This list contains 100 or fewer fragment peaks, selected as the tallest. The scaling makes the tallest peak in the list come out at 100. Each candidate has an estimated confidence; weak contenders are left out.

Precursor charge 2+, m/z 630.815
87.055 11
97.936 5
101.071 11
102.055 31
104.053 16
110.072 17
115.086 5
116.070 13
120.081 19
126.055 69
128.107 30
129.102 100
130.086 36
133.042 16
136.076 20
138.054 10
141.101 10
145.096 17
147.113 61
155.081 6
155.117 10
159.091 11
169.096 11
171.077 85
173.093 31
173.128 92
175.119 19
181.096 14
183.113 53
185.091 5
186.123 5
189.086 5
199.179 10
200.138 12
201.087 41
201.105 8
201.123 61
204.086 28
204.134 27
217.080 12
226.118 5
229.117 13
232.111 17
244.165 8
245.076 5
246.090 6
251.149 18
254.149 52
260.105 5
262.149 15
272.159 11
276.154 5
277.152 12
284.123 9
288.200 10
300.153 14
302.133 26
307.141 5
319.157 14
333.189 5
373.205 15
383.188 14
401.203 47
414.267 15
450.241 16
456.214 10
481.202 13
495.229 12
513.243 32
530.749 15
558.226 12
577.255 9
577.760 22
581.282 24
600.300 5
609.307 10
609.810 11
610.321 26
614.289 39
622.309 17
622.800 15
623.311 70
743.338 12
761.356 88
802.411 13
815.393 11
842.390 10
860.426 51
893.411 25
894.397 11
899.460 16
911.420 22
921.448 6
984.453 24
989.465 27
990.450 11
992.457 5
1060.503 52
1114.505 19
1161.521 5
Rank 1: VTAEVFTGHDGK
Match confidence: confident, 99%
Modifications: none
Formula: C55H85N15O19
Calculated mass: 1259.6146 Da
Share of listed intensity explained: 56%
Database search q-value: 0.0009
Precursor neutral mass: 1259.615 Da
Termini: one end was not made by the enzyme
Assigned peaks: {"immonium E": 102.055, "immonium H": 110.072, "immonium F": 120.081, "y1-H2O": 129.102, "y1-NH3": 130.086, "internal TA-CO": 145.096, "y1": 147.113, "internal TA-H2O": 155.081, "internal TA": 173.093, "a2": 173.128, "b2-H2O": 183.113, "y2-H2O": 186.123, "internal AE": 201.087, "b2": 201.123, "y2": 204.134, "internal EV": 229.117, "a3": 244.165, "b3-H2O": 254.149, "b3": 272.159, "internal AEV": 300.153, "y3-NH3": 302.133, "y3": 319.157, "a4": 373.205, "b4-H2O": 383.188, "b4": 401.203, "y4": 456.214, "y9++": 495.229, "y5": 513.243, "y10++": 530.749, "y11++": 581.282, "y6": 614.289, "p-NH3++": 622.309, "y7-H2O": 743.338, "y7": 761.356, "y8": 860.426, "y9": 989.465, "y10": 1060.503, "b11": 1114.505}

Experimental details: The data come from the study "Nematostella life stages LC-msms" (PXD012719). Source species: Nematostella vectensis. Proteolysis: trypsin. MS/MS on Q Exactive, fragmentation by HCD.